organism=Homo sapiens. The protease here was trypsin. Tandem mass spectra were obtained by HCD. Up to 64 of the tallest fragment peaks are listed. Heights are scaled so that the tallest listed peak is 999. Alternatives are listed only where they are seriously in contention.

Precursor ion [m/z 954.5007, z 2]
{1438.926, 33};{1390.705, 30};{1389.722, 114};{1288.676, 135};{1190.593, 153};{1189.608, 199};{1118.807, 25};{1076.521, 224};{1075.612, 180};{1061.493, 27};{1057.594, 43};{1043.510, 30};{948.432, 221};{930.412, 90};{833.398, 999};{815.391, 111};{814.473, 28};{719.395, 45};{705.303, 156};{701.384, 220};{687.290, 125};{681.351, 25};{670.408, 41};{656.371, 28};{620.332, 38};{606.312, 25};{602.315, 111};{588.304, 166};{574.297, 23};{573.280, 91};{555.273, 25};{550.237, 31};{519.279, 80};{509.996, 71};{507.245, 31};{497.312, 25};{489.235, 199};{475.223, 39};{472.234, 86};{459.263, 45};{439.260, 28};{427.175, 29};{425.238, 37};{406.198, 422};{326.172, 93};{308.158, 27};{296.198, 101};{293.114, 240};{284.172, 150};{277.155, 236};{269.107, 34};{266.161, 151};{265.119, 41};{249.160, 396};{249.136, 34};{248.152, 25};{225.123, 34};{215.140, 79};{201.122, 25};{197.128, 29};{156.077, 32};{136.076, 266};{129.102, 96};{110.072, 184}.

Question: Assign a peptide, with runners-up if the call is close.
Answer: IYELTVLKDPYTGMHK
Probability correct: 99%

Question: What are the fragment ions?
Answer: [(110.072, "immonium H"), (129.102, "y1-H2O"), (136.076, "immonium Y"), (197.128, "internal-LT-H2O"), (201.122, "internal-TV"), (215.140, "internal-LT"), (249.160, "a2"), (265.119, "internal-YT"), (266.161, "y2-H2O"), (269.107, "internal-MH"), (277.155, "b2"), (284.172, "y2"), (293.114, "internal-YE"), (406.198, "b3"), (427.175, "internal-TGMH"), (472.234, "y4"), (507.245, "internal-YELT"), (519.279, "b4"), (550.237, "internal-PYTGM"), (555.273, "y5-H2O"), (573.280, "y5"), (602.315, "b5-H2O"), (620.332, "b5"), (687.290, "internal-PYTGMH"), (701.384, "b6-H2O"), (719.395, "b6"), (814.473, "b7-H2O"), (815.391, "y7-H2O"), (833.398, "y7"), (930.412, "y8-H2O"), (948.432, "y8"), (1057.594, "b9-H2O"), (1075.612, "b9"), (1076.521, "y9"), (1189.608, "y10"), (1288.676, "y11"), (1389.722, "y12")]

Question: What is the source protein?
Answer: CUGBP Elav-like family member 5 (CELF5, Q8N6W0), residues 71 to 86.

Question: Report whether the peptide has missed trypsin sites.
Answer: Number missed: 1, directly after K8.

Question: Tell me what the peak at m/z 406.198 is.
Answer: The ion b3 accounts for m/z 406.198: the first 3 residues (IYE), charge 1+.